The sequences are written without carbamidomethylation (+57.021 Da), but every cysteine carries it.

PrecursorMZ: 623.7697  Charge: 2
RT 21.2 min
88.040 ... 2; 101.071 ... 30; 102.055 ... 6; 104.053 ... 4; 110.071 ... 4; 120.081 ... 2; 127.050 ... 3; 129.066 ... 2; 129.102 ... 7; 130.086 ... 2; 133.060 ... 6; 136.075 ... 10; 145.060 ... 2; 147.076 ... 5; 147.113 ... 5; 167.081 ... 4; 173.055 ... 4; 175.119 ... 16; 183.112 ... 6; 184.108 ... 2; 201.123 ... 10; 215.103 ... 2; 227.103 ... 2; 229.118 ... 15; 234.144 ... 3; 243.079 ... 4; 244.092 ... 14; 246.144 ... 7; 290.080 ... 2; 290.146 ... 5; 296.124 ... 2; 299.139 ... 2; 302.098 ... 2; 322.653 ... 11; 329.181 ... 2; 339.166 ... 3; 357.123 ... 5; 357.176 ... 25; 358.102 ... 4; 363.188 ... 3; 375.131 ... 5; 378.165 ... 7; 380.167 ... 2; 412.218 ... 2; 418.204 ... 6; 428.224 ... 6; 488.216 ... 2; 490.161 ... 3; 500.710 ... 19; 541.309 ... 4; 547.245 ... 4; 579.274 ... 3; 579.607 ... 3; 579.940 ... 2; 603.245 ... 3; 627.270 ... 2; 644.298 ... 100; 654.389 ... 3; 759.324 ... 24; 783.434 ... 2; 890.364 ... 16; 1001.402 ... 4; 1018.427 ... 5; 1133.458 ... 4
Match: LDQMDPEQDR
ID confidence: 99%
Chemical formula: C49H79N15O21S
Calculated mass: 1245.5296 Da
Precursor error: -3.8 ppm
Explained intensity: 72%
Protein's organism: Homo sapiens
Fragment assignments:
88.040 ... 2 (immonium D); 101.071 ... 30 (immonium Q); 102.055 ... 6 (immonium E); 104.053 ... 4 (immonium M); 110.071 ... 4 (n/a); 120.081 ... 2 (n/a); 127.050 ... 3 (n/a); 129.066 ... 2 (n/a); 129.102 ... 7 (n/a); 130.086 ... 2 (n/a); 133.060 ... 6 (n/a); 136.075 ... 10 (n/a); 145.060 ... 2 (n/a); 147.076 ... 5 (n/a); 147.113 ... 5 (n/a); 167.081 ... 4 (n/a); 173.055 ... 4 (n/a); 175.119 ... 16 (y(1)); 183.112 ... 6 (n/a); 184.108 ... 2 (n/a); 201.123 ... 10 (a(2)); 215.103 ... 2 (n/a); 227.103 ... 2 (internal PE); 229.118 ... 15 (b(2)); 234.144 ... 3 (n/a); 243.079 ... 4 (n/a); 244.092 ... 14 (internal DQ); 246.144 ... 7 (n/a); 290.080 ... 2 (n/a); 290.146 ... 5 (y(2)); 296.124 ... 2 (n/a); 299.139 ... 2 (n/a); 302.098 ... 2 (n/a); 322.653 ... 11 (y(5)++); 329.181 ... 2 (a(3)); 339.166 ... 3 (b(3)-H2O); 357.123 ... 5 (n/a); 357.176 ... 25 (b(3)); 358.102 ... 4 (n/a); 363.188 ... 3 (n/a); 375.131 ... 5 (internal DQM); 378.165 ... 7 (n/a); 380.167 ... 2 (y(6)++); 412.218 ... 2 (n/a); 418.204 ... 6 (y(3)); 428.224 ... 6 (n/a); 488.216 ... 2 (b(4)); 490.161 ... 3 (internal DQMD); 500.710 ... 19 (y(8)-H2O++); 541.309 ... 4 (n/a); 547.245 ... 4 (y(4)); 579.274 ... 3 (n/a); 579.607 ... 3 (n/a); 579.940 ... 2 (n/a); 603.245 ... 3 (b(5)); 627.270 ... 2 (y(5)-NH3); 644.298 ... 100 (y(5)); 654.389 ... 3 (n/a); 759.324 ... 24 (y(6)); 783.434 ... 2 (n/a); 890.364 ... 16 (y(7)); 1001.402 ... 4 (y(8)-NH3); 1018.427 ... 5 (y(8)); 1133.458 ... 4 (y(9))

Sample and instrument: The sample was obtained from Homo sapiens. Experimental condition: strain: K562; treatment: none (nuclear proteome); extract: nuclear extract, FASP digest; method: label-free, SAX fractionation; fraction: SAX pH 4. Fragmentation technique: HCD.